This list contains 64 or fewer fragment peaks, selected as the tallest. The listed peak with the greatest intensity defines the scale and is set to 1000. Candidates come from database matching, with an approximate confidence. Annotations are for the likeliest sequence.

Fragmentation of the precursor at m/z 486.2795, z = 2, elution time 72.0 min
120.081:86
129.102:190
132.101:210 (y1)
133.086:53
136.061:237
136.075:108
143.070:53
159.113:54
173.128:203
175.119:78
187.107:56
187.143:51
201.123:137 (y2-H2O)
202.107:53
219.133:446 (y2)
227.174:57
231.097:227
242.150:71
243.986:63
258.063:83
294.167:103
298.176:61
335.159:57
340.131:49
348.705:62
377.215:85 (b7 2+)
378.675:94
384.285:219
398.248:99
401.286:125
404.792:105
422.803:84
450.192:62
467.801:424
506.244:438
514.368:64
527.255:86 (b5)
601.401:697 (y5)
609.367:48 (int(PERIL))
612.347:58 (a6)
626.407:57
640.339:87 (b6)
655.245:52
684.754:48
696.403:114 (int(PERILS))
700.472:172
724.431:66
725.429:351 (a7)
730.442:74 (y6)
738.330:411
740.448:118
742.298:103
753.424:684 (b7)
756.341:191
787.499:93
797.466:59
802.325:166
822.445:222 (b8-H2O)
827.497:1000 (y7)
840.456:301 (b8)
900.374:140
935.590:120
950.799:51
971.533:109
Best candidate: SGPERILSI - 0.99
Modified residues: none
Calculated mass: 970.5447 Da
Precursor mass error: -0.3 ppm
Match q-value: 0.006
Residues the ladder does not order: S1-G2

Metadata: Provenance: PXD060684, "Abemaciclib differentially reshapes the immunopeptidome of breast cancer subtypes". The sample under study is from Homo sapiens. Recorded for this sample: strain: CAMA-1; material: cell line; health: breast adenocarcinoma (HR+); treatment: vehicle (DMSO). Measurement was carried out with no protease digestion. Spectra from LTQ FT.